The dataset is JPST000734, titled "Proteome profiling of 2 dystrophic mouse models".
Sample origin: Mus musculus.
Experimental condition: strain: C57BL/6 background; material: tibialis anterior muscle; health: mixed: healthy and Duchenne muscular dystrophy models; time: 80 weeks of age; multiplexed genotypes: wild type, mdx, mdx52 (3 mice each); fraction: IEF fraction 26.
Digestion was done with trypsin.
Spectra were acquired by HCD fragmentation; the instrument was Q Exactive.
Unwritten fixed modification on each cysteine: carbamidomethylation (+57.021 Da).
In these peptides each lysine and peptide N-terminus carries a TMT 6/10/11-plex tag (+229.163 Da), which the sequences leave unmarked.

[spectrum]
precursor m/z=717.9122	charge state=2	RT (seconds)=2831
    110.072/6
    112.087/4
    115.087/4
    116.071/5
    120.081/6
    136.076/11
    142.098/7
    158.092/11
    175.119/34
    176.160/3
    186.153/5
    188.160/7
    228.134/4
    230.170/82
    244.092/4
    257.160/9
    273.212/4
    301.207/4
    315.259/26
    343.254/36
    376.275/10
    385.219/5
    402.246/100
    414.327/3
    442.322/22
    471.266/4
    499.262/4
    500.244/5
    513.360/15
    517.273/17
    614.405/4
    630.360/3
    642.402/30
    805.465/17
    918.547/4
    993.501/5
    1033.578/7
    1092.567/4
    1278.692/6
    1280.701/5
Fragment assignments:
m/z 175.119: y(1) +R
m/z 402.246: y(4) +GAV
m/z 517.273: y(5) +N[Deamidated]
m/z 630.360: y(6) +L
m/z 993.501: y(9) +AEY
m/z 1092.567: y(10) +V
m/z 343.254: b(1) +I
m/z 442.322: b(2) +V
m/z 513.360: b(3) +A
m/z 642.402: b(4) +E
m/z 805.465: b(5) +Y
m/z 918.547: b(6) +L
m/z 1033.578: b(7) +N[Deamidated]
m/z 158.092: y(1)-17
m/z 257.160: y(2)-17
m/z 385.219: y(4)-17
m/z 500.244: y(5)-17
m/z 315.259: a(1)
m/z 414.327: a(2)
m/z 614.405: a(4)
m/z 228.134: int GAV
m/z 244.092: int N[Deamidated]GA
m/z 112.087: immonium R-17
m/z 136.076: immonium Y
m/z 230.170: tag ion
Rank 1: IVAEYLN[Deamidated]GAVR
How sure: firm
Modified residues: deamidation on N7; Share of listed intensity explained: 85%; Bond coverage: 8 of 10; Protein: Large ribosomal subunit protein mL43 (Mrpl43, Q99N89); Location: 75-85; Taxon: Mus musculus; Observed mass: 1433.810 Da